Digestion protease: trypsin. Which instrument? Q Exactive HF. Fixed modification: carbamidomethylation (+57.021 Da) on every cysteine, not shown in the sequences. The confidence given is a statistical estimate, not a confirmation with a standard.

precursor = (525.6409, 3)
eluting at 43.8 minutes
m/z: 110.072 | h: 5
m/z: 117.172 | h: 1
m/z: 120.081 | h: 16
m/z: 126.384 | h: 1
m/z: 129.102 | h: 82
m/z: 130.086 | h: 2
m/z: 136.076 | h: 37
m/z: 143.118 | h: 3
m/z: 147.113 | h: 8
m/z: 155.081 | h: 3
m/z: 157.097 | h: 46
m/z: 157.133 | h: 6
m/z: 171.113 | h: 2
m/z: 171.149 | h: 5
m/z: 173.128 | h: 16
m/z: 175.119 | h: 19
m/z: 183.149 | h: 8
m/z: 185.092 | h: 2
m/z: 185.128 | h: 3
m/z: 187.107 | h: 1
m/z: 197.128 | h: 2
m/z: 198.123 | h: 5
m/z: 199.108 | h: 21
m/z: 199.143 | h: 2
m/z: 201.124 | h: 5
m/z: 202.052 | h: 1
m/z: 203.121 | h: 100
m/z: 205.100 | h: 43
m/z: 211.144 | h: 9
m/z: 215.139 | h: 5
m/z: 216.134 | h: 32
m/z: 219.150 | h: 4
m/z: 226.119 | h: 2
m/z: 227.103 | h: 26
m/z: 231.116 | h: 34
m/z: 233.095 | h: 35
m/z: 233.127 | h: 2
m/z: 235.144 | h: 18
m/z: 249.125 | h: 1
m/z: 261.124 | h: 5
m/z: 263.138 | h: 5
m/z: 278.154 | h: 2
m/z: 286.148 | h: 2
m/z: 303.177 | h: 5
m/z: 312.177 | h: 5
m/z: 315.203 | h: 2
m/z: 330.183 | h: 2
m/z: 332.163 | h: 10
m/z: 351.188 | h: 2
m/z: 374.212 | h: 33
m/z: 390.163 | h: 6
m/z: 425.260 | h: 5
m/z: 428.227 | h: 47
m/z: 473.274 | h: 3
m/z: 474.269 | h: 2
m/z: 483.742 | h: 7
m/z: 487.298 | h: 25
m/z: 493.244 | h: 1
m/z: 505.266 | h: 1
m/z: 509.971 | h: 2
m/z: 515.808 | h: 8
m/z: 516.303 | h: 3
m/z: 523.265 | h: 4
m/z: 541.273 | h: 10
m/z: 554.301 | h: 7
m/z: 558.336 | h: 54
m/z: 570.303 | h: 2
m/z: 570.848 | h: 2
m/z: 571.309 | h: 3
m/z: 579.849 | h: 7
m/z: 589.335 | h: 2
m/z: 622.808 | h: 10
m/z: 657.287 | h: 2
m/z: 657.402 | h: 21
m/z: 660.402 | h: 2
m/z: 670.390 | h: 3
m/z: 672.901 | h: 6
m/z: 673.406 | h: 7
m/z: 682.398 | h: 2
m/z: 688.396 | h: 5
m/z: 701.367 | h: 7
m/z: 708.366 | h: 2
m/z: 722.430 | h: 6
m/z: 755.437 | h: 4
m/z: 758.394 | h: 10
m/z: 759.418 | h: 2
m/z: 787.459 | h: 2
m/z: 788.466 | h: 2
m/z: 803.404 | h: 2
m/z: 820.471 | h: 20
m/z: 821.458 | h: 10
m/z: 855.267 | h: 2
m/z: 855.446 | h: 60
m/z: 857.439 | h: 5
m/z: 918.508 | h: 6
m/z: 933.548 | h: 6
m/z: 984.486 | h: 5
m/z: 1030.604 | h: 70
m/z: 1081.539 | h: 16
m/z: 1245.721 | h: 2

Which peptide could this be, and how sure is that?
MVVSKPLYVALAQR (prob. 0.99)

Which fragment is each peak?
175.119 = y1; 303.177 = y2; 374.212 = y3; 487.298 = y4; 558.336 = y5; 657.402 = y6; 820.471 = y7; 933.548 = y8; 1030.604 = y9; 515.808 = y9^2; 579.849 = y10^2; 1245.721 = y11; 672.901 = y12^2; 722.430 = y13^2; 231.116 = b2; 330.183 = b3; 755.437 = b7; 918.508 = b8; 286.148 = y2-17; 312.177 = b3-18; 203.121 = a2; 315.203 = internal VSK; 473.274 = internal PLYV; 136.076 = immonium Y; 673.406 = y12^2 isotope
Apparently also in the isolation window: TMVYPEPGFELHR/3 at m/z 525.92, with 233.095 = b2; 332.163 = b3; 425.260 = y3; 554.301 = y4; 701.367 = y5; 758.394 = y6; 855.446 = y7; 984.486 = y8; 1081.539 = y9